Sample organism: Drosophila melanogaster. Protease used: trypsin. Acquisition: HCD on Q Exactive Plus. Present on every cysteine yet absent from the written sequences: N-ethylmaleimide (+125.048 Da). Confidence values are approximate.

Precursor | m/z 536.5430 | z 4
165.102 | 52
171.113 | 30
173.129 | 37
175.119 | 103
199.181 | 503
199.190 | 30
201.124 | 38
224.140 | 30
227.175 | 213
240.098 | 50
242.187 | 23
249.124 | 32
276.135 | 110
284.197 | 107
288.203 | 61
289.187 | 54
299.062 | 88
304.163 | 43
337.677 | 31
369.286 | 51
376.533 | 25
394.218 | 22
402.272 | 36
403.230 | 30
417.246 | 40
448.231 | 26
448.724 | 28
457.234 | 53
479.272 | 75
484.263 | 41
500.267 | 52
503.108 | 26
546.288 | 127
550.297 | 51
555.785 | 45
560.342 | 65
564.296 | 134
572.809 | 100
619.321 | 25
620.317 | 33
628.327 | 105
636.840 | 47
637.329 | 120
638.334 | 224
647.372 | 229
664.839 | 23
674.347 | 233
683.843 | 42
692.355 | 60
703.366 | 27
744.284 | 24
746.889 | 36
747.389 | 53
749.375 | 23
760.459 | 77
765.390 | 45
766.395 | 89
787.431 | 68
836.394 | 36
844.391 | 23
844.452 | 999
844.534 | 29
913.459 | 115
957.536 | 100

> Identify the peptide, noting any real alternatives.
LKQDLHTYQQQLSSAIAAK
Assignment confidence: very strong

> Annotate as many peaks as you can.
647.372 is y7; 564.296 is b9²⁺; 628.327 is b10²⁺; 760.459 is y8; 560.342 is y6; 692.355 is b11²⁺; 289.187 is y3; 500.267 is b8²⁺; 555.785 is b9-NH3²⁺; 683.843 is b11-NH3²⁺; 201.124 is y2-NH3; 402.272 is y4; 376.533 is b9³⁺; 619.321 is b10-H2O²⁺; 242.187 is b2
Apparently also in the isolation window: LLGLQEEIR (2+), giving 175.119 is y1; 227.175 is b2; 284.197 is b3; 288.203 is y2; 417.246 is y3; 546.288 is y4; 674.347 is y5; 787.431 is y6; 844.452 is y7; 957.536 is y8